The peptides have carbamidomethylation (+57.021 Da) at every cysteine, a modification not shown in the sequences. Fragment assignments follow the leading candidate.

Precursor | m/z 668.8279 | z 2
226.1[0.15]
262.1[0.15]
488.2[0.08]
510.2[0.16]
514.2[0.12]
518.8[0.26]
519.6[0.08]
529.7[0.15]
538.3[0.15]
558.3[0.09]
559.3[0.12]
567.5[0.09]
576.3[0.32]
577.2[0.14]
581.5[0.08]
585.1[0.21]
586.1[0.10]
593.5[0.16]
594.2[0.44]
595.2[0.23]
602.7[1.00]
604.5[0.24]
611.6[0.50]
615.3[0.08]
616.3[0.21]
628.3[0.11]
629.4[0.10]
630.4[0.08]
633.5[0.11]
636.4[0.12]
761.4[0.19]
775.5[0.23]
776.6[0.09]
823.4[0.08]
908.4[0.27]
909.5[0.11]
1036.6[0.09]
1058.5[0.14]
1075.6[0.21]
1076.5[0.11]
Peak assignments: y2 +KD = 262.1, y5 +QQD = 633.5, y6 +K = 761.4, y7 +F = 908.4, y8 +K = 1036.6, y8(2+) = 518.8, y10(2+) +AD = 611.6, b5 = 576.3, b9 = 1075.6, b9(2+) = 538.3, y4-NH3 = 488.2, y5-H2O = 615.3, y5-NH3 = 616.3, b5-H2O = 558.3, b5-NH3 = 559.3, b9-NH3 = 1058.5, b10(2+) or y10-H2O(2+) = 602.7, b5+i = 577.2, y7+i = 909.5, b9+i = 1076.5
Peptide call: NADKFKQQDKD
Assignment confidence: 99%
Not ruled out: -
Modified residues: none; Formula: C56H89N17O21; Theoretical neutral mass: 1335.6419 Da; Error: -0.5 ppm; Backbone bonds with an ion: 6 of 10; Termini: one end was not made by the enzyme; Order taken from the database: A2-D3, Q7-D9, K10-D11

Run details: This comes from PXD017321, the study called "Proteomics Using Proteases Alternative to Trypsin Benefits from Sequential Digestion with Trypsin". The biological material was derived from Schizosaccharomyces pombe OY26. Run on LTQ Orbitrap Elite, fragmented with CID. Low-resolution MS/MS; allow 0.5 m/z on fragment masses.